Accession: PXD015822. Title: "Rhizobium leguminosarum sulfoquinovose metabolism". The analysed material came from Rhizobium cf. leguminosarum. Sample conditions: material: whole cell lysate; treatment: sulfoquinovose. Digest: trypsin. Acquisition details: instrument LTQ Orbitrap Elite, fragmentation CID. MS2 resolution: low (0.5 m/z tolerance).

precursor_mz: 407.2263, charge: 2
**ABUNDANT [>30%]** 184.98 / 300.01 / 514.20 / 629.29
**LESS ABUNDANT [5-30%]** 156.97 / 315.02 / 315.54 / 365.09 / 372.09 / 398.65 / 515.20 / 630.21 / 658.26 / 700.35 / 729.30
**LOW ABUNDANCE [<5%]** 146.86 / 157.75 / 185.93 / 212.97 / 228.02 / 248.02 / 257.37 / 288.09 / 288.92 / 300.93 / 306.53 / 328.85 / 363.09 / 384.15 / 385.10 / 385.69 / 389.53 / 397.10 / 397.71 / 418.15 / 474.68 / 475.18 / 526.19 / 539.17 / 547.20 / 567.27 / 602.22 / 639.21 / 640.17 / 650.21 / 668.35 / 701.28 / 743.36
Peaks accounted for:
* 156.97 = a2 or y1-H2O
* 184.98 = b2
* 288.09 = y2
* 300.01 = b3
* 315.54 = y5²⁺
* 514.20 = y4
* 515.20 = y4 iso1
* 526.19 = b5
* 629.29 = y5
* 630.21 = y5 iso1
* 700.35 = y6
* 701.28 = y6 iso1
Top hit: LADPEIR (probable); IADPELR (unlikely)
The sequence fits with Ile and with Leu.
Modifications: none
Cleavages seen: 4 of 6
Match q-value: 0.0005
Precursor neutral mass: 812.438 Da